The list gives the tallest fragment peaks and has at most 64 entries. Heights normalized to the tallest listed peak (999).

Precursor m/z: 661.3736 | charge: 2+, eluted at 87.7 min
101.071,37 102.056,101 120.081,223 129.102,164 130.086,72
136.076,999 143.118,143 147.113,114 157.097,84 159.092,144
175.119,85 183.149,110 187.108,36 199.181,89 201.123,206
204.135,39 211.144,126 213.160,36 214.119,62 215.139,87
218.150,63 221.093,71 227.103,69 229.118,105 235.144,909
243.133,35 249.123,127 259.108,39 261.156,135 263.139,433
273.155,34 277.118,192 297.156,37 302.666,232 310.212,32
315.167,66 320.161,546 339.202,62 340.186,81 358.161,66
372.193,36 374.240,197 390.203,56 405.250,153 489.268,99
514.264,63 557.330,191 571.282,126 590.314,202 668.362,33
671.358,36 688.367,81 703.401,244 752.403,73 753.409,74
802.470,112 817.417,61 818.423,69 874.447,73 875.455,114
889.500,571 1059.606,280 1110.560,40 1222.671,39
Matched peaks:
y1 +K	147.113
y2 +G	204.135
y3 +G	261.156
y4 +L	374.240
y5 +D	489.268
y6 +T	590.314
y7 +I	703.401
y8 +V	802.470
y9 +S	889.500
y11 +GI	1059.606
y12 +Y	1222.671
b2 +VY	263.139
b3 +G	320.161
y1-H2O	129.102
y1-NH3	130.086
y2-NH3	187.108
a2	235.144
internal-IS	201.123
internal-VI	213.160
internal-IT	215.139
internal-YG	221.093
internal-DL	229.118
Y immonium	136.076
ID: VYGISVITDLGGK
Probability: 0.99
PTMs: none | Chemical formula: C60H100N14O19 | Theoretical neutral mass: 1320.7289 Da | Error: +2.8 ppm | Matched intensity: 61% | Bonds covered: 12 of 12 | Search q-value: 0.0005 | Residues the ladder does not order: none

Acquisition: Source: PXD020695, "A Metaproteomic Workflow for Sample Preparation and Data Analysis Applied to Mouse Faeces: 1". Sample details: organism: mouse gut metagenome; material: faeces. The peptides result from digestion with trypsin. The instrument in this experiment was Q Exactive HF; ions were fragmented by HCD.